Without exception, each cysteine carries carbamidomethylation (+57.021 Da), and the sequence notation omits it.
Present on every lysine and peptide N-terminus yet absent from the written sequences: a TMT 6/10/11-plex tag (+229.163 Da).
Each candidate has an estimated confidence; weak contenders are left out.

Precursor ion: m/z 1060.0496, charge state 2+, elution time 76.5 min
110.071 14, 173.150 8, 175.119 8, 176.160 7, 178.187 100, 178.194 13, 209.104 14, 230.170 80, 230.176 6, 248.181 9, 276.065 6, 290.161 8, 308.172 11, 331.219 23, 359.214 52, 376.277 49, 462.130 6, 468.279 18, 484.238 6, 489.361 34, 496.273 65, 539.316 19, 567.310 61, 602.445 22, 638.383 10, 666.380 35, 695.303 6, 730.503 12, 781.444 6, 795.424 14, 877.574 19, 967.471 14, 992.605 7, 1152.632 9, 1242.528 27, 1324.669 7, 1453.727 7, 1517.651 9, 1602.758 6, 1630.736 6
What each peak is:
y1	376.277
y2	489.361
y3	602.445
y4	730.503
y5	877.574
y6	992.605
y7	1152.632
y9	1324.669
y10	1453.727
b1	359.214
b2	496.273
b3	567.310
b4	666.380
b5	795.424
b7	967.471
b7^2	484.238
b9	1242.528
b10^2	695.303
b11	1517.651
b12	1630.736
a1	331.219
a2	468.279
a3	539.316
a4	638.383
HA internal	209.104
DC internal	276.065
HAV internal	308.172
EGDC internal	462.130
imm. H	110.071
intact tag	230.170
Putative peptide: EHAVEGDCDFQLLK, 0.99
Formula: C87[13C]8H149N21[15N]2O29S
Monoisotopic mass: 2118.0821 Da
Precursor error: +1.2 ppm
Bond coverage: 12 of 13
Taxon: Homo sapiens
Measured neutral mass: 2118.085 Da
Residues whose order the peaks leave open: G6-D7

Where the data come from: The sample analysed here came from Homo sapiens. The digest was prepared with trypsin. The instrument in this experiment was Q Exactive; ions were fragmented by HCD.